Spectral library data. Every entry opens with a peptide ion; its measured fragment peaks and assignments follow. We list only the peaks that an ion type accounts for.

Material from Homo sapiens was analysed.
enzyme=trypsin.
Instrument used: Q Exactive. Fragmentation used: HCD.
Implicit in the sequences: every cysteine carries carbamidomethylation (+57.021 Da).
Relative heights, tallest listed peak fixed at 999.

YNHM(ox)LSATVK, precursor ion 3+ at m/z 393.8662
110.072 ... 148 H immonium
129.103 ... 316 y_1-H2O
130.087 ... 213 y_1-NH3
136.076 ... 999 Y immonium
147.113 ... 322 y_1
201.124 ... 52 y_4-NH3(2+)
242.114 ... 58 internal SAT-H2O
246.182 ... 116 y_2
260.125 ... 42 internal SAT
347.230 ... 89 y_3
399.147 ... 42 internal NHM(ox)
400.256 ... 35 y_4-H2O
415.174 ... 90 b_3
418.267 ... 97 y_4
505.300 ... 111 y_5
618.383 ... 52 y_6
701.422 ... 54 y_7-CH4SO
Assignment confidence: 0.99